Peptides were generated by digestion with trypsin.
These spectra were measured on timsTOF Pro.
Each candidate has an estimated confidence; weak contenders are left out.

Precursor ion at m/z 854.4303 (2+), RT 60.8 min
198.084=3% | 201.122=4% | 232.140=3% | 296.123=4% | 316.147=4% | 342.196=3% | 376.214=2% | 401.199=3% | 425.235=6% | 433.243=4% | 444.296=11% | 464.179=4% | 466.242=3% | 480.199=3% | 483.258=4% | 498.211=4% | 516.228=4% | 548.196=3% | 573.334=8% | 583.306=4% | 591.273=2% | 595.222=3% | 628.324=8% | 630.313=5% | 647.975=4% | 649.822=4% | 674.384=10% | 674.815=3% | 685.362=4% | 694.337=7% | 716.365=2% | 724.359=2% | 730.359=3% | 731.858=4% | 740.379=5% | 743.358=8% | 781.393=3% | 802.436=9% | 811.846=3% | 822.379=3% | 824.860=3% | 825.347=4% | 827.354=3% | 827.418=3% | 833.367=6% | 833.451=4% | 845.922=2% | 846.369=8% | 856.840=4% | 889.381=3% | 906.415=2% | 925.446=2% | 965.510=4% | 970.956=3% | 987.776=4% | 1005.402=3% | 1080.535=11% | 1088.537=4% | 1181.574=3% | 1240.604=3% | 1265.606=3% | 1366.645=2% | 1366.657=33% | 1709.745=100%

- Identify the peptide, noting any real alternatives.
  LDITNAN[Deamidated]YQTEVLGR
Certainty: confident, 98%
Competing matches: -

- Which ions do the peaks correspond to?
  201.122 is a2 | 232.140 is y2 | 342.196 is b3 | 425.235 is b4-H2O | 444.296 is y4 | 464.179 is NAN[Deamidated]Y internal | 483.258 is y8^2+ | 573.334 is y5 | 628.324 is b6 | 674.384 is y6 | 674.815 is y12-H2O^2+ | 731.858 is y13-NH3^2+ | 740.379 is y13^2+ | 743.358 is b7 | 802.436 is y7 | 845.922 is parent-NH3^2+ | 889.381 is b8-NH3 | 906.415 is b8 | 965.510 is y8 | 1080.535 is y9 | 1265.606 is y11 | 1366.657 is y12